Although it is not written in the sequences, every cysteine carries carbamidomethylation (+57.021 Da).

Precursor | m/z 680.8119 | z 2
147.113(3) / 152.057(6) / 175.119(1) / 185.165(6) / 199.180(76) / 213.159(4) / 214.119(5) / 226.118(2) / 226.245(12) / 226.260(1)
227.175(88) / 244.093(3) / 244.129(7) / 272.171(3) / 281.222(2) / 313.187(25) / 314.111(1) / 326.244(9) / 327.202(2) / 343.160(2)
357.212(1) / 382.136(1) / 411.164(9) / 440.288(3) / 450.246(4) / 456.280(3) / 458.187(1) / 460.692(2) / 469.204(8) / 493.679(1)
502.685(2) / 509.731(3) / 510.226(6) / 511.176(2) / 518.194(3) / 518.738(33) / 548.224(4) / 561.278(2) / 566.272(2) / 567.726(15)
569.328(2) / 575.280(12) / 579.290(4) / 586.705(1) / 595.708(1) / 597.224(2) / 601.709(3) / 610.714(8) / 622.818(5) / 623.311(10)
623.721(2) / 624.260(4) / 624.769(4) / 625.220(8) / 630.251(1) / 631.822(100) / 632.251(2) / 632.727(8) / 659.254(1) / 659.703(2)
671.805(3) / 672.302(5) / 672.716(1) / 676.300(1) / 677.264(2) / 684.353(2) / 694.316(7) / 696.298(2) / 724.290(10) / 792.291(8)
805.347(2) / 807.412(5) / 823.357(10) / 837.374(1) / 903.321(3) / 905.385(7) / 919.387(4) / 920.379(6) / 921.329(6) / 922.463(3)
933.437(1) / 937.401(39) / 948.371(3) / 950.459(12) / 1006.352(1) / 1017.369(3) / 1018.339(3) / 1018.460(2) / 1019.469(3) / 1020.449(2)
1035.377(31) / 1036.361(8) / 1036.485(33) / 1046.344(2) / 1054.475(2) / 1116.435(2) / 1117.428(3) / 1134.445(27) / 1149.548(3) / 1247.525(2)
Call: LLVNEDEHPS(ph)K (99%)
Mods: phosphorylation on S10 | Error: +1.5 ppm | Observed mass: 1359.609 Da
Marked peaks: 147.113: y1; 185.165: int. LV-CO; 199.180: a2; 213.159: int. LV; 214.119: int. VN; 227.175: b2; 244.093: int. NE; 313.187: y3-H3PO4; 314.111: y2; 326.244: b3; 327.202: int. LVN; 343.160: int. VNE; 382.136: int. DEH; 411.164: y3; 440.288: b4; 450.246: y4-H3PO4; 458.187: int. VNED; 469.204: y8-H3PO4^2+; 511.176: int. EDEH; 518.194: y8^2+; 518.738: y9-H3PO4^2+; 548.224: y4; 567.726: y9^2+; 569.328: b5; 575.280: y10-H3PO4^2+; 579.290: y5-H3PO4; 631.822: precursor-H3PO4^2+; 659.254: y5-H2O; 671.805: precursor-H2O^2+; 672.302: precursor-NH3^2+; 677.264: y5; 684.353: b6; 694.316: y6-H3PO4; 792.291: y6; 823.357: y7-H3PO4; 903.321: y7-H2O; 921.329: y7; 922.463: a8; 933.437: b8-NH3; 937.401: y8-H3PO4; 950.459: b8; 1017.369: y8-H2O; 1035.377: y8; 1116.435: y9-H2O; 1117.428: y9-NH3; 1134.445: y9; 1149.548: y10-H3PO4; 1247.525: y10

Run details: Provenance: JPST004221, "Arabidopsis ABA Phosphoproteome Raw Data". Organism of origin: Arabidopsis thaliana. Experimental condition: strain: Col-0; genotype: wild type; material: root; treatment: abscisic acid (ABA); dose: 50 µM; time: 0 min; extract: phosphopeptide enrichment (HAMMOC). Enzymatic digestion was performed using trypsin. These are HCD spectra acquired on Q Exactive.